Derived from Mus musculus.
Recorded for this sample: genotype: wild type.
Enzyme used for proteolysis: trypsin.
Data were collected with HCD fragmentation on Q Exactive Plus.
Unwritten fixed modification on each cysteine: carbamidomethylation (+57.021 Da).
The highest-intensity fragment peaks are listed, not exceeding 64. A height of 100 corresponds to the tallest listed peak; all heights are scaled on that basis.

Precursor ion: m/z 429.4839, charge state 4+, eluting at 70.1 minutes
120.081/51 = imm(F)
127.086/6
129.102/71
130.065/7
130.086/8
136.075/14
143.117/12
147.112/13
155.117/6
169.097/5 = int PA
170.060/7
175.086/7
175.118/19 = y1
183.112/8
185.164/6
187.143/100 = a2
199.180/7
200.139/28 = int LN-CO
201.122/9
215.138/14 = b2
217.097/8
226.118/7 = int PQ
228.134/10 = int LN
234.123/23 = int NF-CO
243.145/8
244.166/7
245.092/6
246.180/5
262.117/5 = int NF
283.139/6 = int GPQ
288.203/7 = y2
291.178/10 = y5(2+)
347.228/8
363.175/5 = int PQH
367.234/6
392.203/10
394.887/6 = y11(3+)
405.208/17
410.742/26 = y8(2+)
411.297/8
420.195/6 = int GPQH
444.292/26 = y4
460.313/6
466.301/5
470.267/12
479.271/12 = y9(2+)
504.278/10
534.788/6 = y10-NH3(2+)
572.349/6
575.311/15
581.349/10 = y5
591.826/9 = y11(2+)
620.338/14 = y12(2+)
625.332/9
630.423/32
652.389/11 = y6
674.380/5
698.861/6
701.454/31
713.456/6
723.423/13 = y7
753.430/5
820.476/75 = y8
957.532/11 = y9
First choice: TLNFGPQHPAAHGVLR [99%]
PTMs: none
Elemental formula: C77H119N25O20
Theoretical neutral mass: 1713.9063 Da
Precursor mass error: +0.1 ppm
Share of listed intensity explained: 55%
Backbone bonds with an ion: 11 of 15
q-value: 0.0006
Measured neutral mass: 1713.906 Da